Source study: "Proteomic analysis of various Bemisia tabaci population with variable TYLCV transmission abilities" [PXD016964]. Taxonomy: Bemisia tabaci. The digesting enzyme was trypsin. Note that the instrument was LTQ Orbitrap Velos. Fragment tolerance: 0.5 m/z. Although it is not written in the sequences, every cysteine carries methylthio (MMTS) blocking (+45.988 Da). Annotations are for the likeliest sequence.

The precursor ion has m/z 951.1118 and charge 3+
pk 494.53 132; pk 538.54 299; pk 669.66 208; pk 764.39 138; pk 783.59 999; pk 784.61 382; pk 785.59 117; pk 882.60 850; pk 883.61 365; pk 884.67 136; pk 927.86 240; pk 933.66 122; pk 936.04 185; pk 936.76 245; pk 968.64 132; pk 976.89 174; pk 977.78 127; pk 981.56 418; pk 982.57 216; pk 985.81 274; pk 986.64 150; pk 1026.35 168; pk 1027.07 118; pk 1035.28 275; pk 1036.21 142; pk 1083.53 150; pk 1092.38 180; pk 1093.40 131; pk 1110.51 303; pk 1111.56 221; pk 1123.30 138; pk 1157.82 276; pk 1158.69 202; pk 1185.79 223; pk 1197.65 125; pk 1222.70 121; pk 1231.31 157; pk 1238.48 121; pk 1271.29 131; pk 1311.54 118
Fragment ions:
y4: 538.54
y5: 669.66
y6: 783.59
y6 M+1: 784.61
y7: 882.60
y7 M+1: 883.61
b16^2: 936.04
b8: 968.64
y8: 981.56
y8 M+1: 982.57
b17^2: 985.81
b18-18^2: 1026.35
b18^2: 1035.28
b19^2: 1092.38
y9: 1110.51
y9 M+1: 1111.56
b20^2: 1157.82
y21^2: 1197.65
b21^2: 1231.31
y22^2: 1271.29
Peptide: FYFGDKPIDLDNTSQEVVNMFTDR, high, 99%
PTMs: none | Calculated monoisotopic mass: 2850.3171 Da | Intensity explained: 67% | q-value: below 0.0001 | Measured neutral mass: 2850.314 Da